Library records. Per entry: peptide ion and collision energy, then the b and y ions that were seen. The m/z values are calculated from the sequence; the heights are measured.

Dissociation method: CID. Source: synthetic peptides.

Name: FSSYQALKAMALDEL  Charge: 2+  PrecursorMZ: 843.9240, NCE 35
261.145 2 y2
376.171 19 y3
485.203 3 b4
489.255 17 y4
498.761 3 b9^2
502.278 11 y9^2
560.293 37 y5
564.281 4 b10^2
599.800 10 b11^2
601.826 3 y11^2
613.262 14 b5
656.342 23 b12^2
683.358 5 y12^2
684.299 13 b6
691.333 18 y6
713.855 57 b13^2
726.874 7 y13^2
762.370 36 y7
770.390 20 y14^2
778.377 67 b14^2
797.383 58 b7
890.465 47 y8
925.478 13 b8
996.515 32 b9
1003.549 22 y9
1074.586 26 y10
1127.555 100 b10
1198.593 64 b11
1202.645 11 y11
1311.677 88 b12
1365.708 3 y12
1426.703 23 b13
1452.740 1 y13

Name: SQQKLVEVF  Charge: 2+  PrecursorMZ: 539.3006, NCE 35
166.086 16 y1
216.098 7 b2
265.155 18 y2
293.171 1 b5^2
342.706 3 b6^2
344.156 3 b3
394.197 13 y3
407.227 20 b7^2
456.761 100 b8^2
472.251 7 b4
493.266 6 y4
495.785 2 y8^2
585.336 6 b5
606.350 2 y5
684.404 34 b6
734.445 4 y6
813.446 46 b7
862.503 12 y7
912.515 37 b8

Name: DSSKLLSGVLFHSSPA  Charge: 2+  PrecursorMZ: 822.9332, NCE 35
274.140 4 y3
361.172 2 y4
418.193 10 b4
429.229 1 y8^2
498.231 28 y5
500.787 3 b10^2
501.256 2 y10^2
531.277 24 b5
557.798 2 y11^2
574.322 3 b11^2
614.340 4 y12^2
642.851 19 b12^2
644.361 47 b6
645.299 49 y6
678.388 18 y13^2
686.367 20 b13^2
721.904 92 y14^2
729.883 91 b14^2
731.393 48 b7
758.383 61 y7
765.420 48 y15^2
778.409 81 b15^2
788.415 11 b8
857.452 9 y8
887.483 40 b9
914.473 50 y9
1000.567 33 b10
1001.505 100 y10
1114.589 49 y11
1147.636 32 b11
1227.673 27 y12
1284.695 17 b12
1355.768 2 y13
1371.727 12 b13
1442.800 8 y14
1458.759 47 b14

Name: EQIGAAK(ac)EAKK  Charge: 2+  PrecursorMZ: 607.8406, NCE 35
258.108 20 b2
275.208 7 y2
346.245 11 y3
370.701 3 b7^2
371.193 11 b3
422.748 20 y8^2
428.214 4 b4
470.740 2 b9^2
475.287 16 y4
479.290 47 y9^2
499.251 9 b5
534.788 20 b10^2
543.319 22 y10^2
570.288 7 b6
645.393 29 y5
716.430 49 y6
740.394 6 b7
787.467 17 y7
844.489 100 y8
869.436 6 b8
940.473 9 b9
957.573 58 y9
1068.568 15 b10

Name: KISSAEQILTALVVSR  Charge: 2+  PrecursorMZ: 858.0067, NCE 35
262.151 10 y2
329.218 6 b3
361.219 21 y3
460.288 29 y4
486.316 3 y9^2
487.287 13 b5
536.306 3 b10^2
571.824 3 b11^2
573.372 35 y5
614.867 10 y11^2
616.330 29 b6
628.366 5 b12^2
644.409 51 y6
650.385 3 y12^2
677.901 5 b13^2
693.901 14 y13^2
727.435 21 b14^2
737.417 6 y14^2
744.389 24 b7
745.457 100 y7
770.951 6 b15^2
793.959 44 y15^2
970.557 35 b9
971.625 75 y9
1071.604 22 b10
1099.683 70 y10
1142.642 14 b11
1228.726 52 y11
1255.726 24 b12
1299.763 21 y12
1354.794 16 b13
1386.795 25 y13
1453.862 14 b14
1473.827 73 y14
1540.895 5 b15
1586.911 16 y15

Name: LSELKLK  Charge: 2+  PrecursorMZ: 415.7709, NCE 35
147.113 6 y1
201.123 32 b2
260.197 10 y2
315.713 8 y5^2
330.166 9 b3
359.229 29 y6^2
388.292 21 y3
443.250 6 b4
501.376 35 y4
571.345 4 b5
630.419 100 y5
684.429 15 b6
717.451 69 y6

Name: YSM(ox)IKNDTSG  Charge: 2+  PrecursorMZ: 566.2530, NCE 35
163.071 10 y2
251.103 21 b2
264.119 10 y3
379.146 2 y4
398.138 43 b3
434.697 5 b7^2
441.205 40 y8^2
484.721 24 y9^2
485.221 67 b8^2
493.189 19 y5
511.222 100 b4
528.737 45 b9^2
621.284 76 y6
639.317 10 b5
734.368 50 y7
753.360 10 b6
868.387 14 b7
881.403 40 y8
968.435 12 y9
969.435 88 b8

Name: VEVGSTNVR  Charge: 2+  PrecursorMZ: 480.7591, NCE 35
175.119 2 y1
229.118 65 b2
274.187 2 y2
288.659 1 y5^2
328.187 17 b3
366.704 25 y7^2
385.208 4 b4
388.230 3 y3
431.225 4 y8^2
472.240 14 b5
489.278 7 y4
576.310 10 y5
633.331 54 y6
732.400 100 y7
786.399 1 b8
861.442 2 y8

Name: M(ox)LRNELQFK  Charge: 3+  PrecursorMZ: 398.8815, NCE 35
268.166 9 y4^2
294.181 27 y2
330.660 82 b5^2
387.202 36 b6^2
422.240 100 y3
467.759 55 y7^2
524.301 55 y8^2
535.324 64 y4
660.313 27 b5

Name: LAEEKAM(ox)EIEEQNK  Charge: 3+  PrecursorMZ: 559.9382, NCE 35
185.128 6 b2
459.715 2 b8^2
516.258 5 b9^2
518.257 4 y4
554.253 3 y9^2
618.300 3 y10^2
647.299 10 y5
682.822 12 y11^2
747.343 100 y12^2
782.862 27 y13^2
918.424 2 b8